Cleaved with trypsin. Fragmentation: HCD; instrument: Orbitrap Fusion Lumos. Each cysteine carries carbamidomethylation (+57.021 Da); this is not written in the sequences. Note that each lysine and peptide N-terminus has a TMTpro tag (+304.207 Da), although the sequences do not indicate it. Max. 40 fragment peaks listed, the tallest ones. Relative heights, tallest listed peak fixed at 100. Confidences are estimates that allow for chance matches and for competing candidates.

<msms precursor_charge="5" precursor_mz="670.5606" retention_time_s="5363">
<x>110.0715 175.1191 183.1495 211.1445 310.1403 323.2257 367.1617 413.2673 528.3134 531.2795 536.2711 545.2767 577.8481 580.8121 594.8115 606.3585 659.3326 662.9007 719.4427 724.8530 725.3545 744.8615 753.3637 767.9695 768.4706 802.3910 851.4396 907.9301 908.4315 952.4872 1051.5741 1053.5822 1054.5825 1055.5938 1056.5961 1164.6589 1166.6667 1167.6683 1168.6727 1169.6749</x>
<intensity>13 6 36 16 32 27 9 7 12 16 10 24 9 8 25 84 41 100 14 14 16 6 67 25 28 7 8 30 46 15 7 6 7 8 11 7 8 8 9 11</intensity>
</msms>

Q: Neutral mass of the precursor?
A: With 1.00728 as the proton mass, (m/z − 1.00728) × 5 = 3347.767 Da.

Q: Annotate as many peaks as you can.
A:
y1 +R	175.1191
y4++ +AFK	413.2673
y6++ +TE	528.3134
y7++ +V	577.8481
y8++ +G	606.3585
y9++ +L	662.9007
y10++ +I	719.4427
y11++ +P	767.9695
b4	851.4396
b5 +T	952.4872
b6++ +H	545.2767
b7++ +V	594.8115
b8++ +E	659.3326
b9++ +M	724.8530
b10++ +G	753.3637
b13++ +PPD	907.9301
b6-H2O++	536.2711
int. PI-CO	183.1495
int. PI	211.1445
int. PPD	310.1403
int. GPPD	367.1617
immonium H	110.0715
b9++ 13C	725.3545
y11++ 13C	768.4706
b13++ 13C	908.4315

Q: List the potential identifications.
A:
* SSWWTHVEMGPPDPILGVTEAFKR (confidence 0.99)

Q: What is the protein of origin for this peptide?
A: Aspartate aminotransferase, mitochondrial (Got2, P05202), residues 30 to 53.

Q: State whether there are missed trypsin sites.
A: Cleavage did not occur after K23; the total is 1.

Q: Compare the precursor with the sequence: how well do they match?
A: Calculated m/z: 670.5597; error: +1.3 ppm.